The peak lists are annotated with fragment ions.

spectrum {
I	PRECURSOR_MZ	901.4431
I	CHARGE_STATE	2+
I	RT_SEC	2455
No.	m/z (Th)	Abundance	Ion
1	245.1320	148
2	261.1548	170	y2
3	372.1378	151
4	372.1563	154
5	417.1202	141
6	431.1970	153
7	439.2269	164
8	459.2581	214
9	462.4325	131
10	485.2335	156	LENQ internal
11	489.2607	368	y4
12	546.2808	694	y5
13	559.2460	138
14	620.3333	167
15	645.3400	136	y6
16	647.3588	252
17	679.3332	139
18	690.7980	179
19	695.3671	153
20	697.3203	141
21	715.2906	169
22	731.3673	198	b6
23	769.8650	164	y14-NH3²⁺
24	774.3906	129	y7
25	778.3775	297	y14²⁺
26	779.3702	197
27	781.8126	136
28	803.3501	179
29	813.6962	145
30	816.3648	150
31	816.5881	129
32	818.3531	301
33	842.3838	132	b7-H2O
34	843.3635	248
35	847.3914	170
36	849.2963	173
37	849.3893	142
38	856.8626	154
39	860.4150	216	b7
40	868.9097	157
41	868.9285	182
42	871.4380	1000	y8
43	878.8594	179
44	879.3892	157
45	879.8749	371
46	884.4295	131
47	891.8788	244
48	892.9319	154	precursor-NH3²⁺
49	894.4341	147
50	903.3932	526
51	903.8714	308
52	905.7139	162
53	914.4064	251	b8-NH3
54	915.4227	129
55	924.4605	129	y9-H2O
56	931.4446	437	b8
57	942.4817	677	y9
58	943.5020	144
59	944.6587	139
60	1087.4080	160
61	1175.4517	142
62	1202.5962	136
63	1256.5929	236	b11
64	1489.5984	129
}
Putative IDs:
- FVLENQEAPEVGLDNK, confident, 99%
Mods: none
Backbone bonds with an ion: 9 of 15
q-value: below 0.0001
Measured neutral mass: 1800.872 Da
Order not shown by the fragments: F1-V2, L3-Q6, L13-D14, N15-K16

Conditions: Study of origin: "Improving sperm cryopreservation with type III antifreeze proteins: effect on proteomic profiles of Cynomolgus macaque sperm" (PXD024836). The enzyme used for digestion was trypsin. Spectrometer: timsTOF Pro.